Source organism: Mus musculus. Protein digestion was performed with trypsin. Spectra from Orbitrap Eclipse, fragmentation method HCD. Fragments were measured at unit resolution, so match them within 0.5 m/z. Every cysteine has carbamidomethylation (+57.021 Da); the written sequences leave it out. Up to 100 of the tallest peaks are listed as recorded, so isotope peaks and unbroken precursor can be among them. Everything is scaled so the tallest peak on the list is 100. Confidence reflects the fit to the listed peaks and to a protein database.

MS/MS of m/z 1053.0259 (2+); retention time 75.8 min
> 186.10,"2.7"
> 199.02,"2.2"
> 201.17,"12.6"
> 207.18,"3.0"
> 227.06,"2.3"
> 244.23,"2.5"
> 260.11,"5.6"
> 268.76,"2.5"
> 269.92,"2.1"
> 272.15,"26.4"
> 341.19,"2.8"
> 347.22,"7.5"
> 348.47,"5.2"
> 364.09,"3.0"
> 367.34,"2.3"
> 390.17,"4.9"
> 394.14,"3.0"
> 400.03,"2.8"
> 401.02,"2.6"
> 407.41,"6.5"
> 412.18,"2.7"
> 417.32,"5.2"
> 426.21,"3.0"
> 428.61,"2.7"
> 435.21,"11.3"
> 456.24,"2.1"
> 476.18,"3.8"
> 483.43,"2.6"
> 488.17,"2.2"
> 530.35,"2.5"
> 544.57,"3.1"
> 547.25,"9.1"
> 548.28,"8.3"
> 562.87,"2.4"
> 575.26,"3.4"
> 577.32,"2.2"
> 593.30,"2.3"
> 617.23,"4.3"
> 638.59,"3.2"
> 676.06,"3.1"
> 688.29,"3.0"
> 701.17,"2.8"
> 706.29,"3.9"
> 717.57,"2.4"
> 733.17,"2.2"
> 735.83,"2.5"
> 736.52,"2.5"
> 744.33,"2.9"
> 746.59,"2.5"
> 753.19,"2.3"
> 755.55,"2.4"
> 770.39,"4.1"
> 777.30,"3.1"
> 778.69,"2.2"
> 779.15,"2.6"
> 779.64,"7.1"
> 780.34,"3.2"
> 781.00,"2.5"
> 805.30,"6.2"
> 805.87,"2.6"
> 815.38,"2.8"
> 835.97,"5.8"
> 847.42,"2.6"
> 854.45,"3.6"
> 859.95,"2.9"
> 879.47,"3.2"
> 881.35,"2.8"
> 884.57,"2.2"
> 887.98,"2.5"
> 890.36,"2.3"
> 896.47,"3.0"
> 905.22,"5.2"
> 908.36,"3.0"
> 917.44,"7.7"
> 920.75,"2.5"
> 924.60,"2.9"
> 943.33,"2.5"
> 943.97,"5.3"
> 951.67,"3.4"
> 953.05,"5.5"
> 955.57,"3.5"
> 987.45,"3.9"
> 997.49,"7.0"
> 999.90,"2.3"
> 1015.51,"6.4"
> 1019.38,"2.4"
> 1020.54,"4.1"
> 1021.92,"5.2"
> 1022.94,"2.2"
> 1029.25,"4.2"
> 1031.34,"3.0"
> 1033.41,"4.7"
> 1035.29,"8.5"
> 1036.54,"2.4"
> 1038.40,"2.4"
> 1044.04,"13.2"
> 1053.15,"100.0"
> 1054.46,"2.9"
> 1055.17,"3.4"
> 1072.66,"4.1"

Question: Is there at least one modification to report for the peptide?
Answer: Modifications to report: none.

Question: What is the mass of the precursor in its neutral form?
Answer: 2104.037 Da = 2 × (m/z − 1.00728).

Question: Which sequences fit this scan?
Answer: SLAYLSAATHGLDEEAESLK (99%)

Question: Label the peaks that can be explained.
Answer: y2 260.11; y3 347.22; y4 476.18; y5 547.25; y7 805.30; y9 1033.41; b2 201.17; b3 272.15; b4 435.21; b7 706.29; b8 777.30; b10 1015.51; b6-H2O 617.23; b7-H2O 688.29; b10-H2O 997.49; a3 244.23; precursor-H2O^2 1044.04

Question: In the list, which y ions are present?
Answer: y2, y3, y4, y5, y7 and y9.